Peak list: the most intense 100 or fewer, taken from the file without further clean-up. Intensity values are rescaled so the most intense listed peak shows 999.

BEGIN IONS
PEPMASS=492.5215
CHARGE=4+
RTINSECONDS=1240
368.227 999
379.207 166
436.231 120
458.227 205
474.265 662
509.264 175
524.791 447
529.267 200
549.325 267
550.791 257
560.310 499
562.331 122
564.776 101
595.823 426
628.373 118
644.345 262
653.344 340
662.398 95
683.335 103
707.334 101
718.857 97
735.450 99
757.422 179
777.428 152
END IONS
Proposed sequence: LHQLGLDAATPDHGPIRR (90%)
PTMs: none; Calculated mass: 1966.0497 Da; Explained intensity: 77%; Bond coverage: 8 of 17
Marked peaks:
  368.227 y6²⁺
  474.265 y8²⁺
  560.310 y10²⁺
  524.791 y9²⁺
  595.823 y11²⁺
  653.344 y12²⁺
  549.325 b5
  644.345 y12-H2O²⁺
  550.791 b11-NH3²⁺
  379.207 b3
  777.428 b7
  436.231 int. HQLG
  735.450 y6
  662.398 b6

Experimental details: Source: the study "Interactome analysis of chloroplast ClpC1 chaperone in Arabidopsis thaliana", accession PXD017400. The sample material stems from Arabidopsis thaliana. Recorded for this sample: material: rosette leaf, StrepTactin affinity eluate. Proteins were cut into peptides with trypsin. Instrument used: Q Exactive.